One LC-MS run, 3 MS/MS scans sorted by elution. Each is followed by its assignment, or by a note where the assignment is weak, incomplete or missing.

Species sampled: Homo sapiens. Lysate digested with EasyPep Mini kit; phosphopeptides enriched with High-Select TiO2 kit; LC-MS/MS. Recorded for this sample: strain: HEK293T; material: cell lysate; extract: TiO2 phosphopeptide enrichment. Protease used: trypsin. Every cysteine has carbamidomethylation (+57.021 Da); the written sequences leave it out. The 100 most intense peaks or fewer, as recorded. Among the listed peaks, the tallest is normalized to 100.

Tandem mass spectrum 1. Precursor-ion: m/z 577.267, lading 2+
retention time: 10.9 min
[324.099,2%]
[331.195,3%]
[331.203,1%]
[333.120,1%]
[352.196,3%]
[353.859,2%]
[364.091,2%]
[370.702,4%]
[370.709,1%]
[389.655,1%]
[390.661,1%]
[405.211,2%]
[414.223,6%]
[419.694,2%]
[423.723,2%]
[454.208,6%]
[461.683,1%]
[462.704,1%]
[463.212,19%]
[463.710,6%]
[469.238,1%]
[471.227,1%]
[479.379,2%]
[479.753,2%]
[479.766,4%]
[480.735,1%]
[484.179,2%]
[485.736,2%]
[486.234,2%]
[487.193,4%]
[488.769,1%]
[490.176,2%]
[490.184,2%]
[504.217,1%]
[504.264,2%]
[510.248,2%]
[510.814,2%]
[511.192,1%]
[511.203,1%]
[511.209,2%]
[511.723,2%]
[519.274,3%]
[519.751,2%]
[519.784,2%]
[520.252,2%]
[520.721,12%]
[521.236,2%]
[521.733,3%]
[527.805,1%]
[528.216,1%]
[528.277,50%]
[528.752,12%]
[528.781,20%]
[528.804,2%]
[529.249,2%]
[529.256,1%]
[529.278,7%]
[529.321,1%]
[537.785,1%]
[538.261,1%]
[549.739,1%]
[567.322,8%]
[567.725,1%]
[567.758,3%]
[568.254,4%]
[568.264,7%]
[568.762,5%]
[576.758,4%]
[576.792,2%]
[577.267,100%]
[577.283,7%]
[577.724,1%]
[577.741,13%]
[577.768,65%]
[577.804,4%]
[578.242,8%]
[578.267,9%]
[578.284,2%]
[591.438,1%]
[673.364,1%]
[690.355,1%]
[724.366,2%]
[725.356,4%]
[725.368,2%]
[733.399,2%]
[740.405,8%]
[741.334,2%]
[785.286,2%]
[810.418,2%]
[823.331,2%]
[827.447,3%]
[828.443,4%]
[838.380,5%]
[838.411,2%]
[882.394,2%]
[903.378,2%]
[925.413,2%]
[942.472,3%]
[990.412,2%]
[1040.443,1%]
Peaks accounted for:
ion	m/z
y3 +PSK	331.195
y6 +SRS[Phospho]	741.334
y7 +P	838.380
y7 2+	419.694
y8 +S	925.413
y8 2+	463.212
y9 +D	1040.443
y9 2+	520.721
b7	823.331
b9 2+ +PS	504.217
y7-H3PO4	740.405
y7-H3PO4 2+	370.709
y8-H3PO4	827.447
y8-H3PO4 2+	414.223
y8-H2O 2+	454.208
y9-H3PO4	942.472
y9-H2O 2+	511.723
b7-H3PO4	725.356
b8-NH3	903.378
b9-NH3	990.412
prec-H3PO4 2+	528.277
prec-H2O 2+	568.264
prec 2+	577.267
y8 2+ 13C	463.710
prec-H3PO4 2+ 13C	528.781
prec-H2O 2+ 13C	568.762
Best hit: LDSPSRS[Phospho]PSK (prob. 0.70) / LDSPS[Phospho]RSPSK (prob. 0.30)
From protein: Phospholipid transfer protein C2CD2L (C2CD2L, O14523) | Position in protein: 462-471 | Organism: Homo sapiens

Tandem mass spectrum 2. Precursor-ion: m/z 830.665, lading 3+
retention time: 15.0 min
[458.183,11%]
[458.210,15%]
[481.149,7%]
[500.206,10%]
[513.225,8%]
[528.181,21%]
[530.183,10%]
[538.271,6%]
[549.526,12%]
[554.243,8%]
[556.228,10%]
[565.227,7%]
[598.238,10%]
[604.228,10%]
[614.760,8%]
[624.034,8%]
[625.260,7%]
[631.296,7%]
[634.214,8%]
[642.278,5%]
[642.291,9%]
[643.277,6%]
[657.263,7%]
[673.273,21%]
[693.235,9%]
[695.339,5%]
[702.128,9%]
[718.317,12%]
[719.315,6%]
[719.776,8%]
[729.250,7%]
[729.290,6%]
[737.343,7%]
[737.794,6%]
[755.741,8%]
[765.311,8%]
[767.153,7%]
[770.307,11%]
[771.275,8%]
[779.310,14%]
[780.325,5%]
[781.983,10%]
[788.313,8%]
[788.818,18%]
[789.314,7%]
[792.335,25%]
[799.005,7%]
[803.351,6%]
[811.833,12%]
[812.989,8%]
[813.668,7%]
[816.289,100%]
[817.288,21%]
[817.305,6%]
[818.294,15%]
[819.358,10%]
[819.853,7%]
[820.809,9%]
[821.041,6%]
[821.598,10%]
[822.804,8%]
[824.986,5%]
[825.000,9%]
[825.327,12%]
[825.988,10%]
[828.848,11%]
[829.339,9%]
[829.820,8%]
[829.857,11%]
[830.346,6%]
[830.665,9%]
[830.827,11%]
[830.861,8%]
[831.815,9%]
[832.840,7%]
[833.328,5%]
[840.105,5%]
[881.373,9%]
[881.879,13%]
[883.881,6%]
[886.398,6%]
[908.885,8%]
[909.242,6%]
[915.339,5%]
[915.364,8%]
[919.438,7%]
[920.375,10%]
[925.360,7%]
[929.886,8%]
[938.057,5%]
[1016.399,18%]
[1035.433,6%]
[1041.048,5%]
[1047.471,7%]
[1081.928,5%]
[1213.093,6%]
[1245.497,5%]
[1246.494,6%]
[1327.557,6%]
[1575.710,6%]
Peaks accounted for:
ion	m/z
y4	528.181
y6 +NS	729.250
y7 +S	816.289
y8 +V	915.364
y8 2+	458.183
y9 +T	1016.399
y11 +TE	1246.494
b6	642.278
b11 2+	565.227
b13 2+ +DT	673.273
b14 2+ +E	737.794
b15 2+ +T	788.313
b17 2+ +VS	881.373
y7-H3PO4	718.317
y10-H3PO4	1047.471
b11-H2O 2+	556.228
b15-H2O 2+	779.310
b16-H2O 2+	828.848
b18-NH3 2+	929.886
prec-NH3 3+	824.986
prec 3+	830.665
prec 2+	1245.497
y7-H3PO4 13C	719.315
y7 13C	817.288
y7 13C2	818.294
prec-NH3 3+ 13C	825.327
b17 2+ 13C	881.879
Best hit: THCAATPSSSEDTETVSNSS[Phospho]EGR (prob. 0.80) / THCAATPSSSEDTETVSNS[Phospho]SEGR (prob. 0.05)
From protein: Autophagy-related protein 13 (ATG13, O75143) | Position in protein: 337-359 | Organism: Homo sapiens

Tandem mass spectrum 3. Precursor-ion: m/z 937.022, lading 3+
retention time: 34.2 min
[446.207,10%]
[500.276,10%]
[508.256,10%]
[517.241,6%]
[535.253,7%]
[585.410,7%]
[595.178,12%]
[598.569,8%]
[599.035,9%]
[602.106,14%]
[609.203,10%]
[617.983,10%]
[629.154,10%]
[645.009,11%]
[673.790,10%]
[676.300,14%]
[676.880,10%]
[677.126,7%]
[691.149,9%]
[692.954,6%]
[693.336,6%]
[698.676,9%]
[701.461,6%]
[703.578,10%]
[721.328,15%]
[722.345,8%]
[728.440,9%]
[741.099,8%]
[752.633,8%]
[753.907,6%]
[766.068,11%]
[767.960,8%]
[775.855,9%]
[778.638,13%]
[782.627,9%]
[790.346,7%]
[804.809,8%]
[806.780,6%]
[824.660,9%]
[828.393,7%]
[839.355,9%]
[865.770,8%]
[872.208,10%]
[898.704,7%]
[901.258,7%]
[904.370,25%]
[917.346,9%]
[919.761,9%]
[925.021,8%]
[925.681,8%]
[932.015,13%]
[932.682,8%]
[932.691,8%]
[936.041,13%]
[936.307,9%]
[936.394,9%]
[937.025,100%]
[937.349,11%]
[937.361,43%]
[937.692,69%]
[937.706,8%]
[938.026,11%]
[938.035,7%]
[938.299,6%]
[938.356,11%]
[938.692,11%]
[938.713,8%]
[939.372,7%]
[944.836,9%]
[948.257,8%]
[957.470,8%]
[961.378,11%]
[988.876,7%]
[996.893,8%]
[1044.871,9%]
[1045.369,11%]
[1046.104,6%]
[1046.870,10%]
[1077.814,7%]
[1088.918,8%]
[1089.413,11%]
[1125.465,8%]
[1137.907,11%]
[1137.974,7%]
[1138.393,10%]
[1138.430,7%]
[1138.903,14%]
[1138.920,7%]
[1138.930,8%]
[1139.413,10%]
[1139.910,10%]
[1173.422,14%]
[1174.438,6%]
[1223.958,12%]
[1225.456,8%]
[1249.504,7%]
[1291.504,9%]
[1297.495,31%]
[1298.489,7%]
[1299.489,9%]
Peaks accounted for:
ion	m/z
y10 2+	673.790
y13 2+ +ESD	839.355
y15 2+ +DE	961.378
y16 2+ +S[Phospho]	1044.871
y17 2+ +W	1137.907
y18 2+ +A	1173.422
y19 2+ +T	1223.958
y20 2+ +F	1297.495
b5	535.253
b6 +W	721.328
y8-NH3	957.470
y17-H3PO4 2+	1088.918
b4-H2O	446.207
b5-H2O	517.241
b7-H3PO4	790.346
a6	693.336
prec-H3PO4 3+	904.370
prec 3+	937.025
prec 3+ 13C	937.361
prec 3+ 13C2	937.692
prec 3+ 13C3	938.026
y16 2+ 13C	1045.369
y17-H3PO4 2+ 13C	1089.413
Best hit: NTFTAWS[Phospho]DEESDY[Phospho]EIDDRDVNK (prob. 0.45) / NTFTAWSDEES[Phospho]DY[Phospho]EIDDRDVNK (prob. 0.40)
From protein: La-related protein 1 (LARP1, Q6PKG0) | Position in protein: 621-642 | Organism: Homo sapiens